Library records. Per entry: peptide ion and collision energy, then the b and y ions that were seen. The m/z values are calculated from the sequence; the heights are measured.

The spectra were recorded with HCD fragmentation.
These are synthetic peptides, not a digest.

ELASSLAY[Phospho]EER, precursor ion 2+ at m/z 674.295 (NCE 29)
175.119, 12 y1;
243.134, 35 b2;
304.162, 6 y2;
314.171, 11 b3;
401.203, 3 b4;
430.681, 9 y6++;
433.204, 7 y3;
474.197, 5 y7++;
517.713, 4 y8++;
676.234, 37 y4;
747.271, 100 y5;
860.355, 48 y6;
947.387, 58 y7;
1034.419, 73 y8;
1105.456, 66 y9

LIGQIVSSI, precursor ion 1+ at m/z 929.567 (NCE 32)
219.134, 4 y2;
227.175, 40 b2;
284.197, 6 b3;
306.166, 6 y3;
405.234, 4 y4;
412.255, 100 b4;
518.318, 3 y5;
525.340, 34 b5;
624.408, 13 b6;
646.377, 1 y6;
703.398, 1 y7;
711.440, 3 b7;
798.472, 2 b8

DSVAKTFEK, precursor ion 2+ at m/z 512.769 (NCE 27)
147.113, 26 y1;
203.066, 25 b2;
276.155, 6 y2;
302.135, 18 b3;
362.205, 8 y6++;
373.172, 10 b4;
411.740, 45 y7++;
423.224, 5 y3;
455.256, 54 y8++;
501.267, 2 b5;
524.271, 23 y4;
602.314, 4 b6;
652.366, 35 y5;
723.404, 100 y6;
749.383, 4 b7;
822.472, 27 y7;
878.425, 19 b8

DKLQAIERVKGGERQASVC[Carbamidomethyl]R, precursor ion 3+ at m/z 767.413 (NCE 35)
175.119, 100 y1;
244.129, 43 b2;
335.150, 5 y2;
357.213, 27 b3;
434.218, 3 y3;
438.727, 24 y7++;
485.272, 8 b4;
521.250, 5 y4;
560.270, 14 y10++;
592.287, 11 y5;
624.317, 5 y11++;
669.393, 5 b6;
673.852, 14 y12++;
720.346, 22 y6;
751.902, 11 y13++;
790.947, 8 b14++;
798.436, 5 b7;
816.423, 5 y14++;
872.965, 5 y15++;
908.484, 5 y16++;
934.011, 5 b17++;
972.513, 5 y17++;
983.545, 8 b18++

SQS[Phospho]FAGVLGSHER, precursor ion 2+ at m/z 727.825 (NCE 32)
175.119, 10 y1;
216.098, 28 b2;
304.162, 8 y2;
383.096, 6 b3;
427.728, 4 y8++;
441.220, 17 y3;
463.246, 3 y9++;
528.253, 9 y4;
536.780, 5 y10++;
585.274, 63 y5;
620.280, 8 y11++;
698.358, 82 y6;
797.426, 18 y7;
854.448, 100 y8;
925.485, 70 y9;
1072.553, 46 y10;
1239.552, 8 y11

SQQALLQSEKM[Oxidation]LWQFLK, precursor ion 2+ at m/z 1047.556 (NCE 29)
147.113, 25 y1;
216.098, 50 b2;
260.197, 25 y2;
344.156, 50 b3;
407.265, 75 y3;
415.194, 100 b4;
528.278, 75 b5;
535.324, 50 y4;
641.362, 75 b6;
721.403, 50 y5;
769.420, 25 b7;
780.398, 25 b13++;
834.487, 25 y6;
840.463, 25 y13++;
844.427, 75 b14++;
875.982, 25 y14++;
917.961, 50 b15++;
940.011, 75 y15++;
1325.692, 100 y10;
1373.709, 25 b12;
1453.751, 100 y11;
1566.835, 75 y12

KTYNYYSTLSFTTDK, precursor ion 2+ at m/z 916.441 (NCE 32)
147.113, 28 y1;
230.150, 19 b2;
262.140, 43 y2;
363.187, 53 y3;
393.213, 16 b3;
464.235, 61 y4;
507.256, 4 b4;
511.235, 3 b8++;
611.304, 46 y5;
670.320, 22 b5;
698.336, 60 y6;
811.420, 26 y7;
833.383, 17 b6;
843.388, 3 b14++;
912.467, 32 y8;
920.415, 4 b7;
999.499, 86 y9;
1021.463, 13 b8;
1134.547, 19 b9;
1162.563, 100 y10;
1221.579, 14 b10;
1325.626, 48 y11;
1368.647, 8 b11;
1439.669, 29 y12;
1469.695, 4 b12;
1602.732, 36 y13;
1685.769, 9 b14;
1703.780, 33 y14

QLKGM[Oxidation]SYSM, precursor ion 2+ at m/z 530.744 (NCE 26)
150.058, 59 y1;
237.090, 100 y2;
242.150, 6 b2;
400.154, 6 y3;
412.702, 9 b7++;
456.218, 21 b8++;
466.714, 3 y8++;
574.302, 6 b5;
661.334, 11 b6;
819.338, 16 y7;
824.397, 26 b7;
911.429, 22 b8;
932.422, 5 y8